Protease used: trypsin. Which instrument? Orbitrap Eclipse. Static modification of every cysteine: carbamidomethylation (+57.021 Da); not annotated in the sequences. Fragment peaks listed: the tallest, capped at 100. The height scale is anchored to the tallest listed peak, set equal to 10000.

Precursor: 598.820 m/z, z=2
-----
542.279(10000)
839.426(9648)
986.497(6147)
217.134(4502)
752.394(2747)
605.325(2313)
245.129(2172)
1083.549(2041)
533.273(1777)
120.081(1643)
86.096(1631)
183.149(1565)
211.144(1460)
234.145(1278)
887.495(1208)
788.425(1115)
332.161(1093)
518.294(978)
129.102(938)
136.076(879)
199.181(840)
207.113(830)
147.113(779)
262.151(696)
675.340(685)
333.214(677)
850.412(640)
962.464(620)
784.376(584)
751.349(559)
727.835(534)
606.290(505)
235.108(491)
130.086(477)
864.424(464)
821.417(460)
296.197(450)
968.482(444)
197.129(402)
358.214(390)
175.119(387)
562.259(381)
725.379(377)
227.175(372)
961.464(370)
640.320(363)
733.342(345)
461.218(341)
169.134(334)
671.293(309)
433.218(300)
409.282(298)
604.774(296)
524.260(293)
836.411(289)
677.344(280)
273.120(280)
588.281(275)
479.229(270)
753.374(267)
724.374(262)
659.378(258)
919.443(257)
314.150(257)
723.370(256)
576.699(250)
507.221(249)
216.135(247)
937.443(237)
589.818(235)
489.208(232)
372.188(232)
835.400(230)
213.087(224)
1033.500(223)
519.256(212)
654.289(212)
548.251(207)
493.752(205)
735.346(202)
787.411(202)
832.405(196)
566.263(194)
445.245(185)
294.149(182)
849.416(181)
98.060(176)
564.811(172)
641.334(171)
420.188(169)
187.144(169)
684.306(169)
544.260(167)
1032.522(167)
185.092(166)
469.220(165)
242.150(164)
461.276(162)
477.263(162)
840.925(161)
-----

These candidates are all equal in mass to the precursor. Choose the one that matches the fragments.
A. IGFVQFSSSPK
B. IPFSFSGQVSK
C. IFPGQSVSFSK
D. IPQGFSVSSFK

B fits best. Series b and y, matched ions: 3 for A, 16 for B, 6 for C and 6 for D.

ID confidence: very strong
Fragment assignments: {"imm L/I": 86.10, "imm F": 120.08, "y1-H2O": 129.10, "y1-NH3": 130.09, "y1": 147.11, "a2": 183.15, "internal FS-CO": 207.11, "b2": 211.14, "y2-H2O": 216.14, "internal PF-CO": 217.13, "y2": 234.15, "internal FS": 235.11, "internal PF": 245.13, "internal SGQ": 273.12, "internal PFS-H2O": 314.15, "internal PFS": 332.16, "y3": 333.21, "b3": 358.21, "internal SGQV": 372.19, "internal FSGQ": 420.19, "b4": 445.25, "y4": 461.28, "internal PFSF": 479.23, "y9++": 493.75, "y5": 518.29, "y10-H2O++": 533.27, "y10++": 542.28, "internal PFSFS": 566.26, "precursor-H2O++": 589.82, "y6": 605.33, "y7": 752.39, "y8-H2O": 821.42, "y8": 839.43, "b8": 864.42, "y9-H2O": 968.48, "y9": 986.50, "b10-H2O": 1032.52, "b10-NH3": 1033.50, "y10": 1083.55}